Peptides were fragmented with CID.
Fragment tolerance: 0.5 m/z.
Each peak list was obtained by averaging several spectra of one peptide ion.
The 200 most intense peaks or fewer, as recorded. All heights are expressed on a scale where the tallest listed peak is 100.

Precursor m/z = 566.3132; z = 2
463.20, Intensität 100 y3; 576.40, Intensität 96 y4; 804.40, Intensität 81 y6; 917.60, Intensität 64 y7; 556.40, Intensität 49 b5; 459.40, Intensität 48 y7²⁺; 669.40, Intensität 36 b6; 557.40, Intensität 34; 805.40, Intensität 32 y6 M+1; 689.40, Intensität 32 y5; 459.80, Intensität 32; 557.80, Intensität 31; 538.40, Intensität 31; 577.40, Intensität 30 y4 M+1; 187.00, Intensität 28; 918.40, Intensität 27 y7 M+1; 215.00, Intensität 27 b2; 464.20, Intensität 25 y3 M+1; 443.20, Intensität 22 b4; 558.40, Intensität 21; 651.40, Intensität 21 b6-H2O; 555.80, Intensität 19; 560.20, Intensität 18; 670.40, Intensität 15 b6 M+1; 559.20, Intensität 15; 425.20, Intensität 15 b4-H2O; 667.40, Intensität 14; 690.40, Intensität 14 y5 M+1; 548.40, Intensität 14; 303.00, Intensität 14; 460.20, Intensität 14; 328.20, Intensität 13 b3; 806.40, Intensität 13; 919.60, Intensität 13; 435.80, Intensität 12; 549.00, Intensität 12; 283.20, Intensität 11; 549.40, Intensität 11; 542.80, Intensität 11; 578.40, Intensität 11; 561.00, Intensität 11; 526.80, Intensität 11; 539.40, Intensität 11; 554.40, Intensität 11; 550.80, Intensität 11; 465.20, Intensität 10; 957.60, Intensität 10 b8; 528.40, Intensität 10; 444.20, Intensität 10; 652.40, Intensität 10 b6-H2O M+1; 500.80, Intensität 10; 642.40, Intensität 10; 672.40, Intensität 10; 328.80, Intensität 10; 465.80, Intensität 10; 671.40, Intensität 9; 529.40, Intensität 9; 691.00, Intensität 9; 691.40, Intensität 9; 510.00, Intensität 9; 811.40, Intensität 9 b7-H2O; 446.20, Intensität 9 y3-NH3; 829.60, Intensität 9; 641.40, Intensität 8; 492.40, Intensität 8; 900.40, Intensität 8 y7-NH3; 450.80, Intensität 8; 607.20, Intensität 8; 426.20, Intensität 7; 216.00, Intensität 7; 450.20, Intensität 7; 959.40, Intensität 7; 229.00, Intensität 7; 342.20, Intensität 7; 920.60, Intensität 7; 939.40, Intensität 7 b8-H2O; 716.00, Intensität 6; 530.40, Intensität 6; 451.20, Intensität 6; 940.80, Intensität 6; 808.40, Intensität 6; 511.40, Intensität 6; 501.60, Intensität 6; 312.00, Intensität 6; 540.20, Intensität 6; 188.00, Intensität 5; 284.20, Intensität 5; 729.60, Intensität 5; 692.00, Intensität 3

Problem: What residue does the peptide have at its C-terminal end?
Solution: Arginine [R].

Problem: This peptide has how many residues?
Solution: Residues: 9.

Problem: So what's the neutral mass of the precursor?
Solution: With 1.00728 as the proton mass, (m/z − 1.00728) × 2 = 1130.612 Da.

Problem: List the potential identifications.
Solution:
#1 TLIDILC[+57.0215]QR [very high, 99%]

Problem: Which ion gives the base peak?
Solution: m/z 463.20 corresponds to y3, i.e. the last 3 residues (CQR), charge 1+.

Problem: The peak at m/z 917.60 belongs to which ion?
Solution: The peak at m/z 917.60 belongs to y7, i.e. the last 7 residues (IDILCQR), charge 1+.

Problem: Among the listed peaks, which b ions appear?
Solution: b2, b3, b4, b5, b6 and b8.

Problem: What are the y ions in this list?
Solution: y3, y4, y5, y6 and y7.